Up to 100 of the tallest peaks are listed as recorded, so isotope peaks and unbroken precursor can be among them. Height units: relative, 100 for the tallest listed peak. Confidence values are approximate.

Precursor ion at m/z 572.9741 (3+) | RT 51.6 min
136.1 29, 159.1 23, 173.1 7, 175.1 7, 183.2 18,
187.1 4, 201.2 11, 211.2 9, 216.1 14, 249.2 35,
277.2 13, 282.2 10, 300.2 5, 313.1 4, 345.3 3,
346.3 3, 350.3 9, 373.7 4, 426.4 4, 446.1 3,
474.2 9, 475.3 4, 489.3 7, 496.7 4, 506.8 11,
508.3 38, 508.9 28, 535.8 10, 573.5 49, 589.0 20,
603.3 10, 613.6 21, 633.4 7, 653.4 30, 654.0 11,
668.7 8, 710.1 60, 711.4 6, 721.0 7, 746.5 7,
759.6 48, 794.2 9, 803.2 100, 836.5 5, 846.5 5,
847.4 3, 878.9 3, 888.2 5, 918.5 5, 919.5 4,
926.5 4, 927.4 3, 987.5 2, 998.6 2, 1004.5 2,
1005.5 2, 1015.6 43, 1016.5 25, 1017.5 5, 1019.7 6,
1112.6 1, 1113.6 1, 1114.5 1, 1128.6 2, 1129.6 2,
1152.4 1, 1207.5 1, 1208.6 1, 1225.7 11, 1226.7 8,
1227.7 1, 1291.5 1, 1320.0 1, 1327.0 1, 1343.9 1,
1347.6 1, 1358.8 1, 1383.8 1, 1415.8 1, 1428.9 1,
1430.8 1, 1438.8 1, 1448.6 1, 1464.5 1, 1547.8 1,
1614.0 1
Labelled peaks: 136.1: imm Y, 159.1: imm W, 175.1: y1, 249.2: a2, 277.2: b2, 282.2: y7-18(3+) or y7-17(3+), 373.7: y6(2+), 474.2: b4-18, 489.3: y3, 508.3: y9(2+), 613.6: y11(2+), 633.4: y5, 668.7: y12-18(2+) or y12-17(2+), 721.0: y13(2+), 746.5: y6, 918.5: y8, 919.5: y8 13C, 1015.6: y9, 1016.5: y9 13C, 1128.6: y10, 1225.7: y11, 1226.7: y11 13C
Peptide call: YLSQPLPGDLGSWKR [99%]
Mods: none; Elemental formula: C79H121N21O22; Calculated monoisotopic mass: 1715.8995 Da; Precursor error: +0.6 ppm; Order taken from the database: Y1-L2, S3-Q4, G8-D9, G11-S12, W13-K14

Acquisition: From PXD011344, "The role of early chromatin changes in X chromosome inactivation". organism=Mus musculus. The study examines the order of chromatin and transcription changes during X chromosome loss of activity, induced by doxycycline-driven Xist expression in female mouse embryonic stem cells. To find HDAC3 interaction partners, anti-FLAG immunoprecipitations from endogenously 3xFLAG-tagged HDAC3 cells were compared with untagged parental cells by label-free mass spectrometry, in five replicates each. Proteins were cut into peptides with trypsin. Instrument: Orbitrap Fusion, HCD. Fragment m/z values are accurate only to about 0.5.